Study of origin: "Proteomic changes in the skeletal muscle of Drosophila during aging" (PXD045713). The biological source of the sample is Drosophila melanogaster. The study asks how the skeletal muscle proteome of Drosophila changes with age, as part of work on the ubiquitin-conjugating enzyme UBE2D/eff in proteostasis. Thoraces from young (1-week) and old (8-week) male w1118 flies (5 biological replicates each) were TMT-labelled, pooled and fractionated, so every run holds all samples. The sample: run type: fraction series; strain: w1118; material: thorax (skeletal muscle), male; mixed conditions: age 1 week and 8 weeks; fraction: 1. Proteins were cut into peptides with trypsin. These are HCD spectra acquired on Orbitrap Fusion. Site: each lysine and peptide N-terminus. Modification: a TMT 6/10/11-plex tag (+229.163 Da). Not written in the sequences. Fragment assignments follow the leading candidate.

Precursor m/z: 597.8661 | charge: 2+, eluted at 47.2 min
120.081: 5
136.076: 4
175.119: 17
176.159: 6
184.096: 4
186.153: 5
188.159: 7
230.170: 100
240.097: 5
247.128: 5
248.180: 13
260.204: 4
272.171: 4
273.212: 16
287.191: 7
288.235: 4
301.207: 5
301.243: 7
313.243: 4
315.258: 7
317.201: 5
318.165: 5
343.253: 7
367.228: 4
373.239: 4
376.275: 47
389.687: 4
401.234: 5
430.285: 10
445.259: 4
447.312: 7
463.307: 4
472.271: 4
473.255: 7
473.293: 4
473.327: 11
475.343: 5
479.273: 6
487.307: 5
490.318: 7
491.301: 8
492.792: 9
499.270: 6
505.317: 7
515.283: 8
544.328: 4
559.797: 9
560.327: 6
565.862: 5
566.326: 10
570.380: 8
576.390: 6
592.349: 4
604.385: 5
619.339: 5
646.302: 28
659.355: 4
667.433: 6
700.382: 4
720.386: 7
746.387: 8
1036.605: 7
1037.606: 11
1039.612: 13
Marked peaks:
- F immonium, 120.081
- tag ion, 230.170
- b1, 287.191
- a2, 373.239
- y1, 376.275
- b2, 401.234
- b3, 472.271
- y2, 475.343
- y3, 576.390
- b4, 619.339
- b5, 720.386
Putative peptide: GNAFTVK
Match probability: 99%
Could also be: -
Mods: only the fixed ones; Theoretical neutral mass: 1193.7174 Da; Precursor mass error: +0.2 ppm; Matched intensity: 34%; Precursor neutral mass: 1193.718 Da; Order not shown by the fragments: none